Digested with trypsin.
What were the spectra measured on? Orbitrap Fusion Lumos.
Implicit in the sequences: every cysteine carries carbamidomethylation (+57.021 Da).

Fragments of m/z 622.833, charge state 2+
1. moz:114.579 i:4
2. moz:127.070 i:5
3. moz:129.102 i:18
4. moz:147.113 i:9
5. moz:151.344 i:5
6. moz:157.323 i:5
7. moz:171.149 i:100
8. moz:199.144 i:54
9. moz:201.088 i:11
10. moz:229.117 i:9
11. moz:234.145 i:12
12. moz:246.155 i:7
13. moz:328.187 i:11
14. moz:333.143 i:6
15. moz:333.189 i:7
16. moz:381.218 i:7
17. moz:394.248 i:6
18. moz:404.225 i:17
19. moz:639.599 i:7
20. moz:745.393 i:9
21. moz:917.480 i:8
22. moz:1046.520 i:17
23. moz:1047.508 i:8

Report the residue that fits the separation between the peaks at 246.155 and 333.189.
Difference 87.034, in line with serine (S) (residue mass 87.032).

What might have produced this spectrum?
VVEATNNIASAR
Confidence: 99%

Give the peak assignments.
246.155  y2 +AR
333.189  y3 +S
404.225  y4 +A
745.393  y7 +NNI
917.480  y9 +AT
1046.520  y10 +E
199.144  b2 +VV
328.187  b3 +E
171.149  a2
201.088  internal EA
229.117  internal VE

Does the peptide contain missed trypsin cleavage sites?
Missed sites: 0.

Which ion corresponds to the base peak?
The ion at m/z 171.149 is a2, corresponding to the first 2 residues (VV), charge 1+, minus CO.

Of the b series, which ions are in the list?
b2 and b3.

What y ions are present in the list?
y2, y3, y4, y7, y9 and y10.